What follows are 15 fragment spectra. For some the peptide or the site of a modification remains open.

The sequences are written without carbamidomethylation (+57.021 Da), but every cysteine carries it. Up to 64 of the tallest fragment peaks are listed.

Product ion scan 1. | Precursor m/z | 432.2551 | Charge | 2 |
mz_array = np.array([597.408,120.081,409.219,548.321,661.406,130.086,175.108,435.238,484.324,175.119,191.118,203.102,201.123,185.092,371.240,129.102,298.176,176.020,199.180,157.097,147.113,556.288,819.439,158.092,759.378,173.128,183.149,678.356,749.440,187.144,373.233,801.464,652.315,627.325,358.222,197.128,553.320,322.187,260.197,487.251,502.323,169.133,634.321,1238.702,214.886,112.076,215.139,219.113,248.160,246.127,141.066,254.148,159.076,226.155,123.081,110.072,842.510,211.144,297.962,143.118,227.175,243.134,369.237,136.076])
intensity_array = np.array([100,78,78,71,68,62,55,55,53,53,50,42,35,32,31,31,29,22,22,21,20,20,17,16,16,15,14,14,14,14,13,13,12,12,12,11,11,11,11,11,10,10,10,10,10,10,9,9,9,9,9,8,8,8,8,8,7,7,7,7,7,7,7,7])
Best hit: TTLIIM[+15.9949]R, firm
Formula: C37H70N10O11S
Monoisotopic mass: 862.4946 Da
Cleavages seen: 4 of 6
Residues the ladder does not order: I5-M6
Annotated peaks:
- y1-NH3, 158.092
- a2, 175.108
- y1, 175.119
- b2-H2O, 185.092
- b2, 203.102
- b3-H2O, 298.176
- y3-CH4SO, 371.240
- y3, 435.238
- y4-CH4SO, 484.324
- y4, 548.321
- y5-CH4SO, 597.408
- y5, 661.406

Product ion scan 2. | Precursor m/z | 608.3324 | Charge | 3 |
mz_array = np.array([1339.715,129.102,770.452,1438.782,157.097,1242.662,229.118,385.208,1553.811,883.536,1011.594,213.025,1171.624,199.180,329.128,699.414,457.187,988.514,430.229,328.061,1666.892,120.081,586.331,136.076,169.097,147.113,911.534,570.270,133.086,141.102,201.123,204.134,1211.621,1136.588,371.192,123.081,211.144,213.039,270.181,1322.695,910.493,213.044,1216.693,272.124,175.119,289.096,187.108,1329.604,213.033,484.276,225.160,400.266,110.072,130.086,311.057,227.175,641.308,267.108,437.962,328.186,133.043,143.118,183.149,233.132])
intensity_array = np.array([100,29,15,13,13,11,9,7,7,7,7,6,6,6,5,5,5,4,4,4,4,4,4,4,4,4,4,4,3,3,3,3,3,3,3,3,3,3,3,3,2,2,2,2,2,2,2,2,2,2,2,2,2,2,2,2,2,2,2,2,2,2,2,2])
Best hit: GVLDVPACQIAIRPEGK, firm
Formula: C79H135N23O24S
Monoisotopic mass: 1821.9771 Da
Cleavages seen: 14 of 16
Residues the ladder does not order: G1-V2, P14-E15
Annotated peaks:
- a2, 129.102
- y1-NH3, 130.086
- C(cam) immonium, 133.043
- PA-CO internal, 141.102
- y1, 147.113
- b2, 157.097
- PA internal, 169.097
- y2-NH3, 187.108
- LD-CO internal, 201.123
- y2, 204.134
- LD internal, 229.118
- b3, 270.181
- CQ internal, 289.096
- VLD internal, 328.186
- PAC internal, 329.128
- b4, 385.208
- y4, 430.229
- PACQ internal, 457.187
- b5, 484.276
- PACQI internal, 570.270
- y5, 586.331
- PACQIA internal, 641.308
- y6, 699.414
- y7, 770.452
- y8, 883.536
- y9, 1011.594
- y10, 1171.624
- y11, 1242.662
- y12-NH3, 1322.695
- y12, 1339.715
- y13, 1438.782
- y14, 1553.811
- y15, 1666.892

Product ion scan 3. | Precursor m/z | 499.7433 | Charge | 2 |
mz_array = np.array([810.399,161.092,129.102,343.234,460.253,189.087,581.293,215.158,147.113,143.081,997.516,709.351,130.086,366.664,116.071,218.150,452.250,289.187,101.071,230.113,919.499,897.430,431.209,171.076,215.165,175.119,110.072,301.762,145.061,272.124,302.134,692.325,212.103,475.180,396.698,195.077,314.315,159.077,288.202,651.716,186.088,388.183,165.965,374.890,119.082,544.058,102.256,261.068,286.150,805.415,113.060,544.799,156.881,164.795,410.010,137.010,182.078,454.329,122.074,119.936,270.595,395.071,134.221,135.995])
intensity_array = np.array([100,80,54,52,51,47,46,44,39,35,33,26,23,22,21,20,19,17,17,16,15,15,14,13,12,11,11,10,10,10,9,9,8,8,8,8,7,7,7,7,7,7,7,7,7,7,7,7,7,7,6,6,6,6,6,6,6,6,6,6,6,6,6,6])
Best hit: TSTQEYAAK, firm
Formula: C42H67N11O17
Monoisotopic mass: 997.4716 Da
Cleavages seen: 8 of 8
Residues the ladder does not order: none
Annotated peaks:
- Q immonium, 101.071
- y1-H2O, 129.102
- y1-NH3, 130.086
- AA internal, 143.081
- y1, 147.113
- a2, 161.092
- b2-H2O, 171.076
- b2, 189.087
- TQ-H2O internal, 212.103
- y2, 218.150
- TQ internal, 230.113
- b3-H2O, 272.124
- y3, 289.187
- y7-H2O++, 396.698
- y4, 452.250
- y5, 581.293
- y6-NH3, 692.325
- y6, 709.351
- y7, 810.399
- y8, 897.430

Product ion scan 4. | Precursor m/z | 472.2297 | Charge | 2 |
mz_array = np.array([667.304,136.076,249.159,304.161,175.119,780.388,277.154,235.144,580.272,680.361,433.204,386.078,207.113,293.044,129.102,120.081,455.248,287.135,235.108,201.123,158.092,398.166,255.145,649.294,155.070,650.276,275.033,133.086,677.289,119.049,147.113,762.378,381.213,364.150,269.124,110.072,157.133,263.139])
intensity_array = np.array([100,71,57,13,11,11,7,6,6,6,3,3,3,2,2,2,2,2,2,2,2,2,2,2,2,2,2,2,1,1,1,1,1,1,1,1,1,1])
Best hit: YISFEER, firm
Formula: C43H62N10O14
Monoisotopic mass: 942.4447 Da
Cleavages seen: 6 of 6
Residues the ladder does not order: none
Annotated peaks:
- F immonium, 120.081
- Y immonium, 136.076
- y1-NH3, 158.092
- y1, 175.119
- IS internal, 201.123
- SF-CO internal, 207.113
- SF internal, 235.108
- a2, 249.159
- b2, 277.154
- y2-NH3, 287.135
- y2, 304.161
- SFE internal, 364.150
- y3, 433.204
- y4, 580.272
- y5-H2O, 649.294
- y5-NH3, 650.276
- y5, 667.304
- y6-H2O, 762.378
- y6, 780.388

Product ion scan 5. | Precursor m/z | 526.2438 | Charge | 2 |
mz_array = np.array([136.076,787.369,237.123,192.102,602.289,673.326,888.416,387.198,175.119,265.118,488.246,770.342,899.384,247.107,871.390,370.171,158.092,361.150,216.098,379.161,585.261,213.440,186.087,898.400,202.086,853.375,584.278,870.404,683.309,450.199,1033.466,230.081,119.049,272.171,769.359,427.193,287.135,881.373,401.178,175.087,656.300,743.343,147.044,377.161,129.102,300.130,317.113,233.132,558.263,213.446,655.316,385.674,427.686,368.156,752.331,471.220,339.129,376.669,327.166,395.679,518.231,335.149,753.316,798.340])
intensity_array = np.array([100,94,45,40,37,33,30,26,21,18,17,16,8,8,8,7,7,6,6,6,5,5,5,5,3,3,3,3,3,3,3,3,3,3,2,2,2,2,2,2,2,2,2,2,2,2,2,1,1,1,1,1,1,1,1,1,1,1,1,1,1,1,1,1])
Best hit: YTNANTPDR, firm
Formula: C43H66N14O17
Monoisotopic mass: 1050.4730 Da
Cleavages seen: 7 of 8
Residues the ladder does not order: P7-D8
Annotated peaks:
- Y immonium, 136.076
- y1-NH3, 158.092
- y1, 175.119
- NA internal, 186.087
- TN internal, 216.098
- a2, 237.123
- b2-H2O, 247.107
- b2, 265.118
- TNA internal, 287.135
- NAN internal, 300.130
- b3-H2O, 361.150
- y3-NH3, 370.171
- b3, 379.161
- y7-NH3++, 385.674
- y3, 387.198
- TNAN internal, 401.178
- b4, 450.199
- y4-NH3, 471.220
- y4, 488.246
- y5-H2O, 584.278
- y5-NH3, 585.261
- y5, 602.289
- y6-H2O, 655.316
- y6-NH3, 656.300
- y6, 673.326
- y7-H2O, 769.359
- y7-NH3, 770.342
- y7, 787.369
- y8-H2O, 870.404
- y8-NH3, 871.390
- y8, 888.416

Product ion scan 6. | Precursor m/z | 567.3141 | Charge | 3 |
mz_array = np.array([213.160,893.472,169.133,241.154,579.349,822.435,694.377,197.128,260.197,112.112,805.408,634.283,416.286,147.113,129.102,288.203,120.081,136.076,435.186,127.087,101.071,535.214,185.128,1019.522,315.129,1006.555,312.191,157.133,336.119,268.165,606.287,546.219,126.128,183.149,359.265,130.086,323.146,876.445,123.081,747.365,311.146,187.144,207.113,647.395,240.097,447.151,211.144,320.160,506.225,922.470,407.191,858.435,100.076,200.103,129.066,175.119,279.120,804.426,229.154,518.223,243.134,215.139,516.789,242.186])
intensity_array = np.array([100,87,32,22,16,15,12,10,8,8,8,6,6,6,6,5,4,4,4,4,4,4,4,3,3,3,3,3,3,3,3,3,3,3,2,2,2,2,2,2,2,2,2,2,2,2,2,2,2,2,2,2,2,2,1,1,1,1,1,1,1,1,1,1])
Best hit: ICGHLLIGAAKNSFAK, tentative
Annotated peaks:
- F immonium, 120.081
- y1-H2O, 129.102
- y1-NH3, 130.086
- y1, 147.113
- GAA internal, 200.103
- b6, 694.377
- y9-NH3, 876.445
- y9, 893.472
- b10, 1006.555

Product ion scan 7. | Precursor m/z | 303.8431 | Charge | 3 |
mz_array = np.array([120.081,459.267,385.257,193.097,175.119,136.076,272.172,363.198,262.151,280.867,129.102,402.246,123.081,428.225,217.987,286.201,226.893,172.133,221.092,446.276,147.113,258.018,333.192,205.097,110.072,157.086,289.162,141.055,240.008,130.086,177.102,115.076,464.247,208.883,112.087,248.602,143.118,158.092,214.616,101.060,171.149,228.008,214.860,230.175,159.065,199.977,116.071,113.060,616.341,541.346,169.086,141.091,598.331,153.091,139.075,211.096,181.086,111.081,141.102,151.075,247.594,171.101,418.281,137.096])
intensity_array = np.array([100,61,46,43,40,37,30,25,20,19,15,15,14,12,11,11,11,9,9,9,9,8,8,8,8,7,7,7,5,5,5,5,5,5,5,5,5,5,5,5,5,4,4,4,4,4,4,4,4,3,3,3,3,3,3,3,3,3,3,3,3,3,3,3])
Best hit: KFGLTTSR, good
Formula: C40H68N12O12
Monoisotopic mass: 908.5080 Da
Cleavages seen: 5 of 7
Residues the ladder does not order: K1-G3
Annotated peaks:
- R-NH3 immonium, 112.087
- F immonium, 120.081
- y1-NH3, 158.092
- y1, 175.119
- y2, 262.151
- b3, 333.192
- y3, 363.198
- a4, 418.281
- b4, 446.276
- y4, 464.247
- y6-H2O, 616.341

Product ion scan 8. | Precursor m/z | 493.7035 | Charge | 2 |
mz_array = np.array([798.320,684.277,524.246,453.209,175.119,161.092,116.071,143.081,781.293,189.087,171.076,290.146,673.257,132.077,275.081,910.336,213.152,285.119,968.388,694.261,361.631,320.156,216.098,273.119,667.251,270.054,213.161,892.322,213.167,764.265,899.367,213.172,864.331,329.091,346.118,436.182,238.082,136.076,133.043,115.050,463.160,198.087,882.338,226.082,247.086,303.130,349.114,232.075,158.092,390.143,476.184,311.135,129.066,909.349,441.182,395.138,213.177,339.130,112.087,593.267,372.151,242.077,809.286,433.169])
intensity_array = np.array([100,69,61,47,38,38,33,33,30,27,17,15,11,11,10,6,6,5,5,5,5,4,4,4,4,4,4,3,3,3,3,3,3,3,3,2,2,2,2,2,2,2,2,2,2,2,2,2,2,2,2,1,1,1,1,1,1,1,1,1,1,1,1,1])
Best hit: STNCAYDR, firm
Formula: C38H59N13O16S
Monoisotopic mass: 985.3923 Da
Cleavages seen: 7 of 7
Residues the ladder does not order: none
Annotated peaks:
- R-NH3 immonium, 112.087
- C(cam) immonium, 133.043
- Y immonium, 136.076
- y1-NH3, 158.092
- a2, 161.092
- b2-H2O, 171.076
- y1, 175.119
- b2, 189.087
- TN-H2O internal, 198.087
- TN internal, 216.098
- CA internal, 232.075
- NC-CO internal, 247.086
- y2-NH3, 273.119
- NC internal, 275.081
- b3-H2O, 285.119
- y2, 290.146
- b3, 303.130
- NCA internal, 346.118
- CAY internal, 395.138
- y3-NH3, 436.182
- y7-H2O++, 441.182
- y3, 453.209
- b4, 463.160
- y4, 524.246
- y5-NH3, 667.251
- y5, 684.277
- y6-NH3, 781.293
- y6, 798.320
- y7-NH3, 882.338
- y7, 899.367

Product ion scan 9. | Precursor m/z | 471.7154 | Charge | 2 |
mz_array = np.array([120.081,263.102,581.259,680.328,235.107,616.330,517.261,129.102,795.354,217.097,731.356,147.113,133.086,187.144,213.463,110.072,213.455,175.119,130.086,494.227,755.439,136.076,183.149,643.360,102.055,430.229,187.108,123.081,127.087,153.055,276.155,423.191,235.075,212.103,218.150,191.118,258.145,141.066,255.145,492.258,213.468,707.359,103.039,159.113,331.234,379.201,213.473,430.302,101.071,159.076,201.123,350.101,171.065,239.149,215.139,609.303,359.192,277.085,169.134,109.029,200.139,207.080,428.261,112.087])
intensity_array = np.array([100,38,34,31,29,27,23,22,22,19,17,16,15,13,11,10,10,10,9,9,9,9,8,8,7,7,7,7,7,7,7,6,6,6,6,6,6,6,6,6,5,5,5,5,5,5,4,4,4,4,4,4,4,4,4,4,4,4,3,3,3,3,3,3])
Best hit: FDVSAM[+15.9949]EK, firm
Formula: C40H63N9O15S
Monoisotopic mass: 941.4164 Da
Cleavages seen: 7 of 7
Residues the ladder does not order: none
Annotated peaks:
- E immonium, 102.055
- F immonium, 120.081
- y1-H2O, 129.102
- y1-NH3, 130.086
- SA-H2O internal, 141.066
- y1, 147.113
- SA internal, 159.076
- VS-CO internal, 159.113
- VS internal, 187.108
- a2, 235.107
- y2-H2O, 258.145
- b2, 263.102
- y2, 276.155
- M[+15.9949]E internal, 277.085
- y3-CH4SO, 359.192
- y3, 423.191
- y4-CH4SO, 430.229
- y4, 494.227
- y5-CH4SO, 517.261
- y5, 581.259
- y6-CH4SO, 616.330
- y6, 680.328
- y7-CH4SO, 731.356
- y7, 795.354

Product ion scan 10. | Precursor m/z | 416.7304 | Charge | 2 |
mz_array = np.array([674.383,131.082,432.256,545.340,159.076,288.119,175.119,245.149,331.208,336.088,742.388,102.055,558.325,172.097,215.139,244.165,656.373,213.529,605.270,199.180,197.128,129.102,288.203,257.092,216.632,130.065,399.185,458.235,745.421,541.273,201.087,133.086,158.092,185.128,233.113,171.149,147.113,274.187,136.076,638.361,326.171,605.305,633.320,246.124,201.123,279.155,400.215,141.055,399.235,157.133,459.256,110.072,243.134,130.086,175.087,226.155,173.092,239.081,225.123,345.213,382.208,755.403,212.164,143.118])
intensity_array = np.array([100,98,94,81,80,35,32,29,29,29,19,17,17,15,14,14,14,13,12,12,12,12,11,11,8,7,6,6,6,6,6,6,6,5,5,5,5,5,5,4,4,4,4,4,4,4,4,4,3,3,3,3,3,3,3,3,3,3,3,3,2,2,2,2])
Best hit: SAEITGVR, firm
Formula: C34H61N11O13
Monoisotopic mass: 831.4450 Da
Cleavages seen: 7 of 7
Residues the ladder does not order: none
Annotated peaks:
- E immonium, 102.055
- a2, 131.082
- y1-NH3, 158.092
- b2, 159.076
- AE-CO internal, 173.092
- y1, 175.119
- IT-H2O internal, 197.128
- AE internal, 201.087
- IT internal, 215.139
- y4++, 216.632
- EI-H2O internal, 225.123
- EI internal, 243.134
- y2, 274.187
- b3, 288.119
- y3, 331.208
- y4, 432.256
- y5, 545.340
- y6-H2O, 656.373
- y6, 674.383
- y7, 745.421

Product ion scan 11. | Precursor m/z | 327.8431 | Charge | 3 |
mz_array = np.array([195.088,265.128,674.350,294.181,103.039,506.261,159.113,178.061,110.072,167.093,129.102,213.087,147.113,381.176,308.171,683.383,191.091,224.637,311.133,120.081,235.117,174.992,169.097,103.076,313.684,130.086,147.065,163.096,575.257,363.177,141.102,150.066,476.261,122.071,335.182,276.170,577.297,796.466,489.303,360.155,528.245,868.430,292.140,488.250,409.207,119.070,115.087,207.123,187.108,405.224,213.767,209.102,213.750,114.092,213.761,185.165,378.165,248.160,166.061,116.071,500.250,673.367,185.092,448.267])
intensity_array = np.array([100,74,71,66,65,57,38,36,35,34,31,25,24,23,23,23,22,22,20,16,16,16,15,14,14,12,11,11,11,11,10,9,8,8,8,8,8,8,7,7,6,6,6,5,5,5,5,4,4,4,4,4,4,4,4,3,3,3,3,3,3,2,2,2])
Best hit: not identified

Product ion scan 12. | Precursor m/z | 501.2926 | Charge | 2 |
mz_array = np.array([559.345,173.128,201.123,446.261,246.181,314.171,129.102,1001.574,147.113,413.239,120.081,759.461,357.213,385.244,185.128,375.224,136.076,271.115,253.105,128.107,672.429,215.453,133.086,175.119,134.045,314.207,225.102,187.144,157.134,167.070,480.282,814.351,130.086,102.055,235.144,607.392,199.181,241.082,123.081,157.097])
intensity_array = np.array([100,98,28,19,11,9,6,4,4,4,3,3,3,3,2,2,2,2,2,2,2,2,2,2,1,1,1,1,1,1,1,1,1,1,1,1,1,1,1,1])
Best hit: no peptide assigned

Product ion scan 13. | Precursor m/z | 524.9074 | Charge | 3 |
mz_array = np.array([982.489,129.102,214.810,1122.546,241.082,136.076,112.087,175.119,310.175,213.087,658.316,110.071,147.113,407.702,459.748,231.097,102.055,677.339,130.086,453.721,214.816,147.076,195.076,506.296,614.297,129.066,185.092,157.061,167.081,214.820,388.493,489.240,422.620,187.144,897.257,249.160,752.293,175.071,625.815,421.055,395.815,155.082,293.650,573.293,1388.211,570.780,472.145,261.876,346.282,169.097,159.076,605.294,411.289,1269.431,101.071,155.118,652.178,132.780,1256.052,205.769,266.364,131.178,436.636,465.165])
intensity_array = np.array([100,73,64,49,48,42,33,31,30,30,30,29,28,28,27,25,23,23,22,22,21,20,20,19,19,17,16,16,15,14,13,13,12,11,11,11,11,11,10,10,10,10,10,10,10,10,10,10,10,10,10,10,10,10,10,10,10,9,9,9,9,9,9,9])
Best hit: EESSGTPAHQM[+15.9949]NLR, good
Formula: C62H101N21O25S
Monoisotopic mass: 1571.6998 Da
Cleavages seen: 6 of 13
Residues the ladder does not order: E1-S3, G5-T6, P7-A8, Q10-L13
Annotated peaks:
- Q immonium, 101.071
- a1, 102.055
- H immonium, 110.071
- R-NH3 immonium, 112.087
- y1, 175.119
- a2, 231.097
- b2-H2O, 241.082
- y6++, 407.702
- y10++, 570.780
- y11-H2O++, 605.294
- y11++, 614.297
- y5, 677.339
- y8, 982.489
- y10-H2O, 1122.546

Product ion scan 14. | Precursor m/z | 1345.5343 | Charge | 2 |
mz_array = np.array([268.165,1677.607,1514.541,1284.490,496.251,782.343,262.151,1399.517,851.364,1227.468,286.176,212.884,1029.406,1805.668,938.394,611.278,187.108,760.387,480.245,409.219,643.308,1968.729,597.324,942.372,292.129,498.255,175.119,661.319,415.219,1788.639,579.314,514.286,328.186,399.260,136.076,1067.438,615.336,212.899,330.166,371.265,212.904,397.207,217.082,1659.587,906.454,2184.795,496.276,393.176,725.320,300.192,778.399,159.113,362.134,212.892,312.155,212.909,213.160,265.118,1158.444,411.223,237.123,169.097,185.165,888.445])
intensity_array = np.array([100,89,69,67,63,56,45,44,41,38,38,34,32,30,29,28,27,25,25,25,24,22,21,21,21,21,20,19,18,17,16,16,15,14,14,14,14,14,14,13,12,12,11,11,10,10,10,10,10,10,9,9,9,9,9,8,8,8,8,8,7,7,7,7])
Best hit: CNEQPCQTRWM[+15.9949]M[+15.9949]TEWTPCSR, tentative
Annotated peaks:
- y1, 175.119
- y2, 262.151

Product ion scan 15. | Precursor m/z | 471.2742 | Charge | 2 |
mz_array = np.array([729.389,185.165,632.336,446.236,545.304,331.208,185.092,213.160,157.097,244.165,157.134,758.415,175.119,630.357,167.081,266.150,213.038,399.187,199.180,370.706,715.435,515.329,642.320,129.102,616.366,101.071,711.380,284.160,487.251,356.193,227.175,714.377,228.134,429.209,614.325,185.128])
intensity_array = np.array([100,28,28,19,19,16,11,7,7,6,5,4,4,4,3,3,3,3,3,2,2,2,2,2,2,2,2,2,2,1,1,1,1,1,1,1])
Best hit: none found

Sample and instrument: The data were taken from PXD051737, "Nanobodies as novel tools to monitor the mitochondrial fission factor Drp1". The sample comes from Homo sapiens. Enzyme: trypsin. Instrument = Q Exactive HF. Where isotope peaks gave a fragment's charge, it was converted to its singly charged m/z.